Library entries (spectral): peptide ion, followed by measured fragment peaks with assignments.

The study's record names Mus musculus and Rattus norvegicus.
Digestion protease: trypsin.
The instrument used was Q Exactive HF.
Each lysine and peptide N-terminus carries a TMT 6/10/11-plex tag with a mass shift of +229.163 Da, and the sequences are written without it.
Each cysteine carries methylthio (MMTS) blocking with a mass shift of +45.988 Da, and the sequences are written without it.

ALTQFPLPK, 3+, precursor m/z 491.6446
120.080 584 imm(F)
136.075 13
158.117 19
173.149 14
176.159 17
183.148 161 internal-PL-28
186.152 19
188.159 19
211.143 53 internal-PL
212.102 11
230.169 343 cleaved tag
237.166 78 y2^2+
245.126 14 internal-FP
249.166 42
257.680 19
273.210 103 a1
301.205 304 b1
313.195 37
315.201 11
316.198 12
375.271 11
376.273 207 y1
386.294 66 a2
395.734 13
414.288 229 b2
471.310 52
471.345 10
472.320 34
473.325 999 y2
487.341 37 a3
488.338 16
497.325 172 b3-18
514.355 29
515.336 191 b3
532.362 89
586.409 36 y3
599.368 27
615.398 74 a4
625.383 77 b4-18
642.389 27
643.393 493 b4
683.462 117 y4
762.466 59 a5
773.441 13 b5-17
789.460 11
790.461 294 b5
How sure: confident, 99%

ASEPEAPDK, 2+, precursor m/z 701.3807
110.071 67
115.086 38
157.097 36
163.269 35
173.148 38
175.118 35
176.159 52
183.112 38
186.152 42
188.159 199
199.106 63
226.117 69
227.102 38
230.169 999 cleaved tag
245.111 163
273.211 50 a1
276.106 42
287.189 43
289.322 47
298.137 48 internal-PEA
301.206 151 b1
360.242 70 a2
376.273 570 y1
388.237 87 b2
433.296 61
450.221 54
473.326 302
487.269 69
489.287 65 a3
504.331 59
517.279 359 b3
588.351 163 y3
593.232 50
633.370 83
672.419 94
683.381 63
743.375 55 b5
801.463 80
814.410 62 b6
885.486 269 y6
1026.480 153 b8
1243.619 63
1244.629 154
How sure: confident, 99%

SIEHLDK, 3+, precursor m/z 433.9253
110.071 999 imm(H)
173.149 13
176.159 25
188.159 43
201.649 10
221.101 27
223.154 18
230.169 451 cleaved tag
249.097 22 internal-EH-18
267.107 14 internal-EH
289.205 113 a1
299.190 24
317.200 422 b1
334.696 25
348.695 337 b4^2+
359.248 13 y1-17
371.224 63 y4^2+
376.273 353 y1
402.288 150 a2
405.236 22 b5^2+
412.272 16 b2-18
429.301 15
430.283 264 b2
462.750 63 b6^2+
491.299 534 y2
531.331 118 a3
558.321 54
559.325 796 b3
571.322 24
571.823 46
604.383 341 y3
668.390 44 a4
696.384 157 b4
How sure: confident, 99%

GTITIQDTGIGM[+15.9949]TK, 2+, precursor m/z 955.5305
186.152 22
230.168 206 cleaved tag
287.190 42 b1
344.211 31
360.242 121 a2
376.273 128 y1
388.238 149 b2
460.291 26 y2-17
473.326 107 a3
501.320 42 b3
550.747 30
584.358 44 b4-18
602.367 108 b4
843.509 37 b6
888.526 43 y7-64
914.528 41
923.031 130
923.533 999 prec-64^2+
958.539 136 b7
1195.617 47 y9
How sure: confident, 99%

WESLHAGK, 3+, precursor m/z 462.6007
110.071 999 imm(H)
112.087 14
116.070 36
120.080 43
136.075 51
146.059 11
158.092 48
159.090 13 imm(W)
167.054 14
173.149 39
175.118 76
176.158 12
181.107 43 internal-HA-28
186.152 35
188.159 23
209.102 53 internal-HA
230.169 528 cleaved tag
251.149 13 internal-LH
299.060 11
315.257 20
321.198 124 y4^2+
343.252 43
359.026 87
367.224 11
370.726 11
376.274 138 y1
377.236 39
388.252 58 a1
416.247 100 b1
427.737 22
433.294 367 y2
440.551 15
441.734 91 b5^2+
477.254 13 b6^2+
504.331 629 y3
517.295 86 a2
545.289 229 b2
550.209 13
551.213 20
552.204 21
604.326 65 a3
614.312 90 b3-18
614.835 13
616.341 42
631.383 14
632.321 375 b3
641.392 54 y4
717.407 126 a4
727.395 75 b4-18
744.396 13
745.404 354 b4
765.441 40
767.449 16
How sure: confident, 99%